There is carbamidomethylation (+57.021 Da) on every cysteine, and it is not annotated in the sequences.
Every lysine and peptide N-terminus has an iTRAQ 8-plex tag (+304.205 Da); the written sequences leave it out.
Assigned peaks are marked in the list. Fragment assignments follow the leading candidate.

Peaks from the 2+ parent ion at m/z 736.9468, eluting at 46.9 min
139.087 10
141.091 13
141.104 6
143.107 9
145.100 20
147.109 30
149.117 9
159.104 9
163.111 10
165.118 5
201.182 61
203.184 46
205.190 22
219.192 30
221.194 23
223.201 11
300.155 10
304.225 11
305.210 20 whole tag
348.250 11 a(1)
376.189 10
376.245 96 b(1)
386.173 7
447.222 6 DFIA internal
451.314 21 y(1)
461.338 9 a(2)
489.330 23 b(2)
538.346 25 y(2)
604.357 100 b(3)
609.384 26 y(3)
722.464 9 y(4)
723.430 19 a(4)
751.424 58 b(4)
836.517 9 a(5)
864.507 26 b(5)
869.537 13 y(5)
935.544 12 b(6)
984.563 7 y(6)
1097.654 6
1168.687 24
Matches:
- ALDFIASK - firm
Elemental formula: C54[13C]14H113N15[15N]2O18 | Precursor mass error: -4.7 ppm | Matched intensity: 56% | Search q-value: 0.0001 | Precursor neutral mass: 1471.879 Da | Residues whose order the peaks leave open: none

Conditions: Sample from Capra hircus. Experimental condition: strain: Anhui white goat; material: ovary; itraq mix: prepubertal and pubertal ovaries. The proteins underwent trypsin digestion. For these measurements the instrument was Q Exactive HF.